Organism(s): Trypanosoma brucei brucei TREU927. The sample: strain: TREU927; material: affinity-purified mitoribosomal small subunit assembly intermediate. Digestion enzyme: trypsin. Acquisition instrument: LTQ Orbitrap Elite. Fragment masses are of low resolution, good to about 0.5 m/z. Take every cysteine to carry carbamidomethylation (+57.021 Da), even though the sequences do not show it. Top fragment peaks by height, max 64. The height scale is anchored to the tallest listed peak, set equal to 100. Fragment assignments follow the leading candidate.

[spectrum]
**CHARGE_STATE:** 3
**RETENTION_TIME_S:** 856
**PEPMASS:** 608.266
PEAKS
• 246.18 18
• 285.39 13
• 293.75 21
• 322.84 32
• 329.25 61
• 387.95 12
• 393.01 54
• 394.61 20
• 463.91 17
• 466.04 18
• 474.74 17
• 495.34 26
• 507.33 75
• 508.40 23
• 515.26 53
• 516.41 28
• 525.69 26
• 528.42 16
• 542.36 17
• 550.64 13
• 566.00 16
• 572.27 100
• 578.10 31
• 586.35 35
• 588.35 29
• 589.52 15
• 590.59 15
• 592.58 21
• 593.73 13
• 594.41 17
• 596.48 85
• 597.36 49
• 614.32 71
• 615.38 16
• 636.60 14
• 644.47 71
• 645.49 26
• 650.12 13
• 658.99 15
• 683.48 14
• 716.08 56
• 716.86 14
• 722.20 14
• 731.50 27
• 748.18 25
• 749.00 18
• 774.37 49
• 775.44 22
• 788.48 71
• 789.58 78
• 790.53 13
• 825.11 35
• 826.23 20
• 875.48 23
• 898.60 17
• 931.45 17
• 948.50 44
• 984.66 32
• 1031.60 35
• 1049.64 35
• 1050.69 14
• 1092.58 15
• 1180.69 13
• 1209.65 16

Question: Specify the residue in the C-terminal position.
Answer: Arginine, i.e. R.

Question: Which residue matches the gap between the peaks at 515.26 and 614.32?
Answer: Taking the difference yields 99.06, in agreement with valine (V), residue mass 99.07.

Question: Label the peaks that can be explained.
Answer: 246.18: y2; 322.84: y5(2+); 329.25: b3; 387.95: b6(2+); 393.01: y3; 474.74: y8(2+); 507.33: y4; 508.40: y4 isotope; 515.26: b4; 525.69: y9(2+); 590.59: b10(2+); 614.32: b5; 615.38: b5 isotope; 644.47: y5; 645.49: y5 isotope; 658.99: b11(2+); 716.08: b12(2+); 731.50: y6; 748.18: y12(2+); 774.37: b6; 775.44: b6 isotope; 788.48: y7; 789.58: b13(2+); 825.11: b14(2+); 875.48: b7; 948.50: y8; 1049.64: y9; 1050.69: y9 isotope; 1092.58: b9; 1209.65: y10

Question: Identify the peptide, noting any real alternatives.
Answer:
* RGDWVCTCGSHNFAR, probability 99%

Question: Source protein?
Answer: RanBP2-type domain-containing protein (36E18.35, Q586P0), residues 184 to 198.

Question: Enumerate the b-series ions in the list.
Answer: b3, b4, b5, b6, b7, b9, b10, b11, b12, b13 and b14.